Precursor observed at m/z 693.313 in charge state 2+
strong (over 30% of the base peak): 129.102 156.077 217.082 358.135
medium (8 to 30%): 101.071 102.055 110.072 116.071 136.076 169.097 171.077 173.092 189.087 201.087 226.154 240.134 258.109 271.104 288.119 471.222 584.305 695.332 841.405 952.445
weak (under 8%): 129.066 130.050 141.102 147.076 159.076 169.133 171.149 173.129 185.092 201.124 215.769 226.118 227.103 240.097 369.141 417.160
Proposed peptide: TDAEQEQLISDH
Probability correct: 99%
Modifications: none; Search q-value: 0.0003; Observed mass: 1384.611 Da
Ions assigned: 156.077: y1, 271.104: y2, 358.135: y3, 471.222: y4, 584.305: y5, 841.405: y7, 217.082: b2, 288.119: b3, 417.160: b4, 695.332: y6-NH3, 952.445: y8-NH3, 189.087: a2, 173.092: int AE-CO, 173.129: int IS-CO, 201.087: int AE, 201.124: int IS, 240.097: int EQ-H2O, 258.109: int EQ, 101.071: imm. Q, 102.055: imm. E, 110.072: imm. H

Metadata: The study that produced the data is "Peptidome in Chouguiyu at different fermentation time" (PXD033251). This sample is of Siniperca chuatsi origin. Recorded for this sample: material: fermented fish (Chouguiyu); treatment: spontaneous fermentation; time: 8 days fermentation; extract: peptide extract (0.01 M HCl, ethanol deproteinised). The peptides were analyzed without enzymatic digestion. Peptides were fragmented with HCD and the spectra were recorded on Q Exactive HF.